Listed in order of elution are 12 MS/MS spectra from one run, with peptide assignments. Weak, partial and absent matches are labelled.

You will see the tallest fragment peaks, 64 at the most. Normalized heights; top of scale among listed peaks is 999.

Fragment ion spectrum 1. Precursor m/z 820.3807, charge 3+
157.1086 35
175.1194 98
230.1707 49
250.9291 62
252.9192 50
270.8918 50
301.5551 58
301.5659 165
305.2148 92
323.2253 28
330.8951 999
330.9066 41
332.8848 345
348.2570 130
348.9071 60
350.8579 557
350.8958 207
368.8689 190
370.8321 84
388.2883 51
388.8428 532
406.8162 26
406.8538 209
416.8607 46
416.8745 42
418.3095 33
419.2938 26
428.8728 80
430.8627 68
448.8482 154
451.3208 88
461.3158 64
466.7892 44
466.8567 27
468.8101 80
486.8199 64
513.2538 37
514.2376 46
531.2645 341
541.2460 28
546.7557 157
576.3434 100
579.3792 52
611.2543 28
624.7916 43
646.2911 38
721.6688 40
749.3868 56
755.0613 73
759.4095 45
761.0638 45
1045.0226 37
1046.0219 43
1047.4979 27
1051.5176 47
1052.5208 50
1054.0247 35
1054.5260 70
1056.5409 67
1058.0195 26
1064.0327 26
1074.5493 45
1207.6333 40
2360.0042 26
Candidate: (tmtpro)-RDNS(ph)S(ph)IDK(tmtpro)EDNQNR (90%)
Precursor mass error: +2.7 ppm; Protein match: cAMP-regulated phosphoprotein 21 (Arpp21, Q9DCB4); Residues whose order the peaks leave open: N3-D7, K8-E9, N11-N13
Assigned peaks:
mz,ion
175.1194,y_1
531.2645,y_4
646.2911,y_5
1207.6333,y_7
461.3158,b_1
576.3434,b_2
157.1086,y_1-H2O
513.2538,y_4-H2O
514.2376,y_4-NH3
759.4095,b_4-H3PO4
305.2148,tag ion

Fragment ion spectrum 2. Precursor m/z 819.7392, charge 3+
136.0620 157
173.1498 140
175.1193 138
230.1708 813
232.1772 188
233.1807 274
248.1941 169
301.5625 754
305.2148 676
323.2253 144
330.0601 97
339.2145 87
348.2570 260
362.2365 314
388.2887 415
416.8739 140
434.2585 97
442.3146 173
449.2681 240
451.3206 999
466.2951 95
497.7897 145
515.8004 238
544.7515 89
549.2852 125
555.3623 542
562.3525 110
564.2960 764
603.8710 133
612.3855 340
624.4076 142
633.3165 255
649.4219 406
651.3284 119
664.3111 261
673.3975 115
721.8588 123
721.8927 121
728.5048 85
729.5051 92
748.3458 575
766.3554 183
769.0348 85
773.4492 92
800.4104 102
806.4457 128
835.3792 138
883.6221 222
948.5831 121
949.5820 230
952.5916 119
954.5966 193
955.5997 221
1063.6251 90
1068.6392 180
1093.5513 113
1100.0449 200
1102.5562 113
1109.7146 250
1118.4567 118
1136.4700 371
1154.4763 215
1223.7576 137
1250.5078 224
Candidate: (tmtpro)-GSDSDS(ph)EGDNPEK(tmtpro)K(tmtpro) (95%)
Precursor mass error: +2.8 ppm; Protein match: Vacuolar protein sorting-associated protein 4A (Vps4a, Q8VEJ9); Residues whose order the peaks leave open: S6-D9, P11-E12
Assigned peaks:
mz,ion
451.3206,y_1
883.6221,y_2
442.3146,y_2(2+)
1109.7146,y_4
555.3623,y_4(2+)
1223.7576,y_5
612.3855,y_5(2+)
362.2365,b_1
449.2681,b_2
564.2960,b_3
651.3284,b_4
766.3554,b_5
603.8710,y_5-NH3(2+)
633.3165,b_4-H2O
748.3458,b_5-H2O
835.3792,b_6-H3PO4
1136.4700,b_9-H3PO4
1250.5078,b_10-H3PO4
773.4492,int. NPEK(tmtpro)
305.2148,tag ion

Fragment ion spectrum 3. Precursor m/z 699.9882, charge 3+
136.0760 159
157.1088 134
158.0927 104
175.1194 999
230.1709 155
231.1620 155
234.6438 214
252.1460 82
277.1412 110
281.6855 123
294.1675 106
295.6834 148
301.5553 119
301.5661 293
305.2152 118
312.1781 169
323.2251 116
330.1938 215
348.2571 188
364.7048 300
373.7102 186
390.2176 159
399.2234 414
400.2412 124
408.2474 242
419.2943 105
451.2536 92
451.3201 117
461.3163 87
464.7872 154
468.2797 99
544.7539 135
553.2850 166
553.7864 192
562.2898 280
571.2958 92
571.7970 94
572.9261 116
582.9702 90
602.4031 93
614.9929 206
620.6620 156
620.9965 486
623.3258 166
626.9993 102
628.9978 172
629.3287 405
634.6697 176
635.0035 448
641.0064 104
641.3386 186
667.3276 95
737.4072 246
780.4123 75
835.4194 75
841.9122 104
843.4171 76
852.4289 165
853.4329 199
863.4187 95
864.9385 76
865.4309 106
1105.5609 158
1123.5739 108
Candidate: (tmtpro)-RES(ph)SVY(ph)DISEHRR (40%); or (tmtpro)-RES(ph)SVYDIS(ph)EHRR (40%); or (tmtpro)-RES(ph)S(ph)VYDISEHRR (10%)
Protein match: Glutamate receptor ionotropic, NMDA 2B (Grin2b, Q01097)
Assigned peaks for the leading candidate:
mz,ion
175.1194,y_1
468.2797,y_3
234.6438,y_3(2+)
399.2234,y_6(2+)
461.3163,b_1
231.1620,b_1(2+)
295.6834,b_2(2+)
157.1088,y_1-H2O
158.0927,y_1-NH3
451.2536,y_3-NH3
780.4123,y_6-NH3
390.2176,y_6-H2O(2+)
330.1938,b_3-H3PO4(2+)
373.7102,b_4-H3PO4(2+)
544.7539,b_6-H3PO4(2+)
667.3276,precursor-H3PO4(3+)
136.0760,Imm-Y
305.2152,tag ion

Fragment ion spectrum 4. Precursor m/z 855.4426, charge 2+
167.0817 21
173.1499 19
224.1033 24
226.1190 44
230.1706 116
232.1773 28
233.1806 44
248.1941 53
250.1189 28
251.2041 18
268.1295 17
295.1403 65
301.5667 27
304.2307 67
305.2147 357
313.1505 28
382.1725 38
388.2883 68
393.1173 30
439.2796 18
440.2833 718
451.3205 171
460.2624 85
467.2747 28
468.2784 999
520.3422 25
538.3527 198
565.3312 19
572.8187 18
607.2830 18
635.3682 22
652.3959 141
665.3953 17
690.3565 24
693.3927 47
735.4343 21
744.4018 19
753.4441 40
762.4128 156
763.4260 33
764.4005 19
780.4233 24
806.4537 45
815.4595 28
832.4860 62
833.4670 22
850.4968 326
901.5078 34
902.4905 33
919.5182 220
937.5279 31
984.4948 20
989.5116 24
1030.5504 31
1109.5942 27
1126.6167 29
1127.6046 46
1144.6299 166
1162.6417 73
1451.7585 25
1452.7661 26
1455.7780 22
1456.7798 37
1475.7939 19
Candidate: (tmtpro)-YPQS(ph)PTNSK(tmtpro) (99%)
Precursor mass error: +1.4 ppm; Protein match: Glutamate receptor ionotropic, NMDA 2B (Grin2b, Q01097); Residues whose order the peaks leave open: none
Assigned peaks:
mz,ion
451.3205,y_1
538.3527,y_2
652.3959,y_3
753.4441,y_4
850.4968,y_5
468.2784,b_1
565.3312,b_2
693.3927,b_3
520.3422,y_2-H2O
635.3682,y_3-NH3
735.4343,y_4-H2O
832.4860,y_5-H2O
833.4670,y_5-NH3
919.5182,y_6-H3PO4
460.2624,y_6-H3PO4(2+)
1144.6299,y_8-H3PO4
572.8187,y_8-H3PO4(2+)
762.4128,b_4-H3PO4
440.2833,a_1
665.3953,a_3
806.4537,precursor-H3PO4(2+)
226.1190,int. PQ
295.1403,int. PTN-H2O
313.1505,int. PTN
393.1173,int. PQS(ph)
305.2147,tag ion

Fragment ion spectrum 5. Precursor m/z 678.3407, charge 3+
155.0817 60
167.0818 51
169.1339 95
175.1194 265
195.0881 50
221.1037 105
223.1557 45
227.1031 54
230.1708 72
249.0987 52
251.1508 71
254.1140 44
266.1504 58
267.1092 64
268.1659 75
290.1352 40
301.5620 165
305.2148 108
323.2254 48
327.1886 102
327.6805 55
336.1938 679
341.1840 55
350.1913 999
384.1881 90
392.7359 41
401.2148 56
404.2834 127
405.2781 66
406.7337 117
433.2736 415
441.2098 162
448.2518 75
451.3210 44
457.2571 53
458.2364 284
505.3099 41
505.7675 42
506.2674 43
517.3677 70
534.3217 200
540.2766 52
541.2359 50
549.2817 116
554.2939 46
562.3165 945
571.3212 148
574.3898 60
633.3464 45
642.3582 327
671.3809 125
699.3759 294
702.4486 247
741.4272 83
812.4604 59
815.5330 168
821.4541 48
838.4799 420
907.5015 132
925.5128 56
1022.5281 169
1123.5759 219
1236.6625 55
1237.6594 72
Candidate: (tmtpro)-QEHLTDS(ph)PVALGPER (75%); or (tmtpro)-QEHLT(ph)DSPVALGPER (20%)
Protein match: DENN domain-containing protein 5B (Dennd5b, A2RSQ0)
Assigned peaks for the leading candidate:
mz,ion
175.1194,y_1
401.2148,y_3
458.2364,y_4
571.3212,y_5
642.3582,y_6
741.4272,y_7
838.4799,y_8
433.2736,b_1
562.3165,b_2
699.3759,b_3
350.1913,b_3(2+)
812.4604,b_4
406.7337,b_4(2+)
457.2571,b_5(2+)
384.1881,y_3-NH3
441.2098,y_4-NH3
554.2939,y_5-NH3
821.4541,y_8-NH3
907.5015,y_9-H3PO4
1022.5281,y_10-H3PO4
1123.5759,y_11-H3PO4
1236.6625,y_12-H3PO4
341.1840,b_3-H2O(2+)
448.2518,b_5-H2O(2+)
505.7675,b_6-H2O(2+)
549.2817,b_7-H3PO4(2+)
405.2781,a_1
534.3217,a_2
671.3809,a_3
155.0817,int. GP
223.1557,int. HL-CO
227.1031,int. PE
249.0987,int. EH-H2O
251.1508,int. HL
267.1092,int. EH
268.1659,int. PVA
305.2148,tag ion
506.2674,b_6-H2O(2+) 13C
1237.6594,y_12-H3PO4 13C

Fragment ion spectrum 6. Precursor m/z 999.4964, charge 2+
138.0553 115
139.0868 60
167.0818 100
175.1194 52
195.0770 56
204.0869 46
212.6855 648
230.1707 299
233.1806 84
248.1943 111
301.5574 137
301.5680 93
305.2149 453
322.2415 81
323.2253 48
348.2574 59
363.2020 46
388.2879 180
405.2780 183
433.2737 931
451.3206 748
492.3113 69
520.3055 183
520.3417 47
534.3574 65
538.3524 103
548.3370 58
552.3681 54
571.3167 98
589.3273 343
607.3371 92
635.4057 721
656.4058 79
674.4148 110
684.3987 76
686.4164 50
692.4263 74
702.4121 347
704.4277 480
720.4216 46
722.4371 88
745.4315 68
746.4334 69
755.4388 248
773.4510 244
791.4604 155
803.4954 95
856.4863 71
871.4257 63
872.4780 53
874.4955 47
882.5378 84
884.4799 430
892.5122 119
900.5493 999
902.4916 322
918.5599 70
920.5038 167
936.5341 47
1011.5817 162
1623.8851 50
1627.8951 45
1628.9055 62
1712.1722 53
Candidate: (tmtpro)-QSS(ph)LAEPVS(ph)PSK(tmtpro) (99%)
Precursor mass error: +0.7 ppm; Protein match: A-kinase anchor protein 10, mitochondrial (Akap10, O88845); Residues whose order the peaks leave open: S3-A5, E6-S9
Assigned peaks:
mz,ion
451.3206,y_1
538.3524,y_2
635.4057,y_3
433.2737,b_1
520.3055,b_2
871.4257,b_5
520.3417,y_2-H2O
704.4277,y_4-H3PO4
803.4954,y_5-H3PO4
900.5493,y_6-H3PO4
589.3273,b_3-H3PO4
702.4121,b_4-H3PO4
773.4510,b_5-H3PO4
902.4916,b_6-H3PO4
405.2780,a_1
492.3113,a_2
305.2149,tag ion

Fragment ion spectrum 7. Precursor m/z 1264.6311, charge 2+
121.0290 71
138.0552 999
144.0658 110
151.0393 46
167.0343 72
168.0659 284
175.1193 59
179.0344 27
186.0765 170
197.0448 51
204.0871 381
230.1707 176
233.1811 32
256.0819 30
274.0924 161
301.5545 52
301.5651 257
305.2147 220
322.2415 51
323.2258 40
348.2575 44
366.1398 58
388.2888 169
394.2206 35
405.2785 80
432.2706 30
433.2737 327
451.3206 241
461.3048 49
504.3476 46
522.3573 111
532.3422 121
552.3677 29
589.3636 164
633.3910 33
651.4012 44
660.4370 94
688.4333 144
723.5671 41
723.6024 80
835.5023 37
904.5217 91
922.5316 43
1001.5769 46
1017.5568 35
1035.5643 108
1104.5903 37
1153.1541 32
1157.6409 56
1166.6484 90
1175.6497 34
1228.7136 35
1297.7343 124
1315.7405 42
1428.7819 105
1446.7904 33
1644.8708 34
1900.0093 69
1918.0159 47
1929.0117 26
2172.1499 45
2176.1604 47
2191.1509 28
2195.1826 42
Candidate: (tmtpro)-QVGVFS(ph)PARS(ph)PGTEEAK(tmtpro) (95%)
Precursor mass error: +4.2 ppm; Protein match: [F-actin]-monooxygenase MICAL3 (Mical3, Q8CJ19); Residues whose order the peaks leave open: S6-S10, P11-E14
Assigned peaks:
mz,ion
451.3206,y_1
522.3573,y_2
651.4012,y_3
1035.5643,y_7
433.2737,b_1
532.3422,b_2
589.3636,b_3
688.4333,b_4
835.5023,b_5
633.3910,y_3-H2O
1017.5568,y_7-H2O
1104.5903,y_8-H3PO4
1428.7819,y_11-H3PO4
904.5217,b_6-H3PO4
1001.5769,b_7-H3PO4
1228.7136,b_9-H3PO4
405.2785,a_1
504.3476,a_2
660.4370,a_4
305.2147,tag ion

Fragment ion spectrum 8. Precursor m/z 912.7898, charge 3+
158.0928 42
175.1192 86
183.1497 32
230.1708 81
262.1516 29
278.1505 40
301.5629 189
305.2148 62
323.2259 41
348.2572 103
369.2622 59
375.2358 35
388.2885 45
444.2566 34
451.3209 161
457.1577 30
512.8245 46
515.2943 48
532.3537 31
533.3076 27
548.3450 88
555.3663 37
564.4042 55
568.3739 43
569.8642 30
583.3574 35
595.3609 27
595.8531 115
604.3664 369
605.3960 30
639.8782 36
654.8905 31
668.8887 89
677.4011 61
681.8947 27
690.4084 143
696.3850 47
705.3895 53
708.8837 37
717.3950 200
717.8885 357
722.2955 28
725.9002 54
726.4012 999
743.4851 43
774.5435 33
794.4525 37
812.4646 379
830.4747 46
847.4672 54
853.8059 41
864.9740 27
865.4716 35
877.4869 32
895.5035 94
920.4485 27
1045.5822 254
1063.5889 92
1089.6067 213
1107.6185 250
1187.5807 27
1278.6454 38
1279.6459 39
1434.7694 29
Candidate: (tmtpro)-ARPRPLPDEDPPT(ph)PSIAS(ph)LSR (65%); or (tmtpro)-ARPRPLPDEDPPT(ph)PS(ph)IASLSR (30%)
Protein match: Gastrin/cholecystokinin type B receptor (Cckbr, P56481)
Assigned peaks for the leading candidate:
mz,ion
175.1192,y_1
262.1516,y_2
375.2358,y_3
532.3537,b_2
604.3664,b_8(2+)
668.8887,b_9(2+)
726.4012,b_10(2+)
158.0928,y_1-NH3
444.2566,y_4-H3PO4
515.2943,y_5-H3PO4
812.4646,y_8-H3PO4
1187.5807,y_11-H3PO4
595.3609,b_8-H2O(2+)
595.8531,b_8-NH3(2+)
1434.7694,b_10-NH3
717.3950,b_10-H2O(2+)
717.8885,b_10-NH3(2+)
864.9740,b_13-H3PO4(2+)
348.2572,a_1
457.1577,int. PDED
305.2148,tag ion
865.4716,b_13-H3PO4(2+) 13C

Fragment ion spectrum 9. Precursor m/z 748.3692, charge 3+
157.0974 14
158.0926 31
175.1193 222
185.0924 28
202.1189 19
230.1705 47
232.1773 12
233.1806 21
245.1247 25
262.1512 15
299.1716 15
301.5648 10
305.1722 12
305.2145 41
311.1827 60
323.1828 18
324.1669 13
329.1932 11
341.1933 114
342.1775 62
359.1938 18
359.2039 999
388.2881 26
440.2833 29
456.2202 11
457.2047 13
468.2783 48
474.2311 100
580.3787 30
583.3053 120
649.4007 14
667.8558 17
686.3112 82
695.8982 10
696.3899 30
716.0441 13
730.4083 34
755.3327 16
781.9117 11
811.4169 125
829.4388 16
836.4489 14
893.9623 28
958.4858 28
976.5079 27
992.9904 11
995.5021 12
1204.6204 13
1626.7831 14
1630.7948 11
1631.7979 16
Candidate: (tmtpro)-YDLDFK(tmtpro)S(ph)PDDPSR (99%)
Precursor mass error: +2.4 ppm; Protein match: Alpha-enolase (Eno1, P17182); Residues whose order the peaks leave open: P8-D9
Assigned peaks:
mz,ion
175.1193,y_1
262.1512,y_2
359.2039,y_3
474.2311,y_4
686.3112,y_6
468.2783,b_1
583.3053,b_2
696.3899,b_3
811.4169,b_4
958.4858,b_5
695.8982,b_6(2+)
158.0926,y_1-NH3
245.1247,y_2-NH3
341.1933,y_3-H2O
342.1775,y_3-NH3
456.2202,y_4-H2O
457.2047,y_4-NH3
755.3327,y_7-H3PO4
667.8558,y_9-H3PO4(2+)
781.9117,y_11-H3PO4(2+)
730.4083,b_7-H3PO4(2+)
836.4489,b_9-H3PO4(2+)
893.9623,b_10-H3PO4(2+)
440.2833,a_1
157.0974,int. PS-CO
185.0924,int. PS
580.3787,int. FK(tmtpro)
305.2145,tag ion

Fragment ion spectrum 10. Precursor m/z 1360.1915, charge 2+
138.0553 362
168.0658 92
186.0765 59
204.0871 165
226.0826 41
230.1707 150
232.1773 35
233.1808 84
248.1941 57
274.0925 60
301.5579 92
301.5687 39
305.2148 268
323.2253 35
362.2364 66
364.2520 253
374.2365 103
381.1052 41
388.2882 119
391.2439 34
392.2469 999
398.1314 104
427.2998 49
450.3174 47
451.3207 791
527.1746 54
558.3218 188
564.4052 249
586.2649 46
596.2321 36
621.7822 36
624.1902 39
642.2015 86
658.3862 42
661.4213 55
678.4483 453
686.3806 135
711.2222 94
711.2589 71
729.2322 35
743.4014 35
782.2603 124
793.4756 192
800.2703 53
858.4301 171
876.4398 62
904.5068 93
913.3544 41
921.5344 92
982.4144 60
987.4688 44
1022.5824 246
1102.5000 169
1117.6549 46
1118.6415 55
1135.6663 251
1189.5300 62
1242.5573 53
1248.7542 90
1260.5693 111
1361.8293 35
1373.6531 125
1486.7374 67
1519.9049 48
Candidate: (tmtpro)-SPS(ph)QGDEDSALILTQDNLK(tmtpro) (90%); or (tmtpro)-S(ph)PSQGDEDSALILTQDNLK(tmtpro) (10%)
Precursor mass error: +2.7 ppm; Protein match: Phosphatidylinositol-3-phosphate phosphatase MTMR7 (Mtmr7, Q9Z2C9); Residues whose order the peaks leave open: P2-D8, S9-A10
Assigned peaks for the leading candidate:
mz,ion
451.3207,y_1
564.4052,y_2
678.4483,y_3
793.4756,y_4
921.5344,y_5
1022.5824,y_6
1135.6663,y_7
1248.7542,y_8
1361.8293,y_9
1519.9049,y_11
392.2469,b_1
661.4213,y_3-NH3
904.5068,y_5-NH3
1117.6549,y_7-H2O
1118.6415,y_7-NH3
558.3218,b_3-H3PO4
686.3806,b_4-H3PO4
743.4014,b_5-H3PO4
858.4301,b_6-H3PO4
987.4688,b_7-H3PO4
1102.5000,b_8-H3PO4
1189.5300,b_9-H3PO4
1260.5693,b_10-H3PO4
1373.6531,b_11-H3PO4
1486.7374,b_12-H3PO4
364.2520,a_1
305.2148,tag ion

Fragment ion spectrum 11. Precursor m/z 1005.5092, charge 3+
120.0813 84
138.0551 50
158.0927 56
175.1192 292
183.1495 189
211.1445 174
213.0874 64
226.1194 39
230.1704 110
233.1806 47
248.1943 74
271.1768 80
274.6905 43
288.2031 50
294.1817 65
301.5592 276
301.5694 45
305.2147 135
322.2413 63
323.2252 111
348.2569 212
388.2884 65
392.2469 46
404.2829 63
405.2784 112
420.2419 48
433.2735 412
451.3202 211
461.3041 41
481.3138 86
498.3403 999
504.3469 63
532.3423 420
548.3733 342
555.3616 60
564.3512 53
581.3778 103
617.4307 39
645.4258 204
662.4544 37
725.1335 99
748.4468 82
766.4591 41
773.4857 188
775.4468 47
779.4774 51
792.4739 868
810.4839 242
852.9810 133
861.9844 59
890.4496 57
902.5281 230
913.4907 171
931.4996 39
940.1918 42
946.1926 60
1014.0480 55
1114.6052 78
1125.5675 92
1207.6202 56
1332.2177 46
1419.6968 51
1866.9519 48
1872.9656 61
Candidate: (tmtpro)-QVLQEPDFAQS(ph)LLRDPNT(ph)PIIR (99%)
Precursor mass error: +1.9 ppm; Protein match: Frizzled-3 (Fzd3, Q61086); Residues whose order the peaks leave open: P6-D7, F8-D15, P16-T18, P19-I20
Assigned peaks:
mz,ion
175.1192,y_1
288.2031,y_2
498.3403,y_4
890.4496,y_7
433.2735,b_1
532.3423,b_2
645.4258,b_3
773.4857,b_4
902.5281,b_5
1114.6052,b_7
158.0927,y_1-NH3
271.1768,y_2-NH3
481.3138,y_4-NH3
581.3778,y_5-H3PO4
792.4739,y_7-H3PO4
1014.0480,b_15-H3PO4(2+)
405.2784,a_1
504.3469,a_2
617.4307,a_3
183.1495,int. PI-CO
211.1445,int. PI
213.0874,int. PD
120.0813,Imm-F
305.2147,tag ion

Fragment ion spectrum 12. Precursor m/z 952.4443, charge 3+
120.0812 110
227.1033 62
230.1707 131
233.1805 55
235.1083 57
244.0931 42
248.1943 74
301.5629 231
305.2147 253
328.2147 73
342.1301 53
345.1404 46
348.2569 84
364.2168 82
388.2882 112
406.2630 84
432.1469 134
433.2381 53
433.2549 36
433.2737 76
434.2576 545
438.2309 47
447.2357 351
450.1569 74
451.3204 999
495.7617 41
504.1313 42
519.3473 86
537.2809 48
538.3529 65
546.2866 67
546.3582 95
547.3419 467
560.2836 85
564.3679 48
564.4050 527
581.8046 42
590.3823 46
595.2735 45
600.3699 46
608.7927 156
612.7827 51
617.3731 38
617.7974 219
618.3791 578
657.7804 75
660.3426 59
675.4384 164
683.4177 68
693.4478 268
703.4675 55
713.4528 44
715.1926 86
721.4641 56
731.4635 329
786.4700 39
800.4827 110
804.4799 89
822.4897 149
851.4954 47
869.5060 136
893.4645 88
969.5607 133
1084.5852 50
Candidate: (tmtpro)-QLHIEGAS(ph)LELS(ph)DDDTESK(tmtpro) (35%); or (tmtpro)-QLHIEGASLELS(ph)DDDT(ph)ESK(tmtpro) (30%); or (tmtpro)-QLHIEGAS(ph)LELSDDDT(ph)ESK(tmtpro) (15%); or (tmtpro)-QLHIEGASLELSDDDT(ph)ES(ph)K(tmtpro) (5%)
Protein match: Myosin-10 (Myh10, Q61879)
Assigned peaks for the leading candidate:
mz,ion
451.3204,y_1
538.3529,y_2
433.2737,b_1
546.3582,b_2
683.4177,b_3
433.2381,y_5-H2O(2+)
305.2147,tag ion

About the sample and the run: Species sampled: Mus musculus. Sample details: material: brain. The proteins had been digested by trypsin. The fragmentation method was HCD, and the measurements were made on Q Exactive HF.